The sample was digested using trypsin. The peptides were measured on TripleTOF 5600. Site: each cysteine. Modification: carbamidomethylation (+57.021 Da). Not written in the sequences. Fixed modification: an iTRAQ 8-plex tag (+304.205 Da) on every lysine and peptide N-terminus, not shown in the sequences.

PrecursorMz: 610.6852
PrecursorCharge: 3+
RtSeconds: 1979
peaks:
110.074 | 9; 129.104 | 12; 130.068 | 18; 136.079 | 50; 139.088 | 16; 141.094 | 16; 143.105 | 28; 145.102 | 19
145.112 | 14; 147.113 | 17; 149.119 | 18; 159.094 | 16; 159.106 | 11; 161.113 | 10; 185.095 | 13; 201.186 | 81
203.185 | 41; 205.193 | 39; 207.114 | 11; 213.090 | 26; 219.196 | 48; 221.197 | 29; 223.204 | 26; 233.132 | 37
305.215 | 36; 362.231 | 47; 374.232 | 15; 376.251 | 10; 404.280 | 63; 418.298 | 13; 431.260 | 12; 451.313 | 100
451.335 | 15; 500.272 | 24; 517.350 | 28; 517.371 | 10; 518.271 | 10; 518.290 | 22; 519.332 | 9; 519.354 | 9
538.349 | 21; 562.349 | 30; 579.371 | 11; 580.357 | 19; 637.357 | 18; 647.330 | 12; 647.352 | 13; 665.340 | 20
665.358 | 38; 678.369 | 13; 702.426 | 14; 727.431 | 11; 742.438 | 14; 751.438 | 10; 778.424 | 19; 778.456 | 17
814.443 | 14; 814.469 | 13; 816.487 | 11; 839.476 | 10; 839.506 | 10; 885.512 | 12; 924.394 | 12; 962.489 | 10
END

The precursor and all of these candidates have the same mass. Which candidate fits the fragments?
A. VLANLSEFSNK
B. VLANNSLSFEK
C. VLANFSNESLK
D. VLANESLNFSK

B

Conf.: confident
Assigned peaks:
mz,ion
305.215,intact tag
404.280,b(1)
451.313,y(1)
517.371,b(2)
562.349,y(2)-H2O
580.357,y(2)
727.431,y(3)
814.469,y(4)
816.487,b(5)
885.512,b(6)-H2O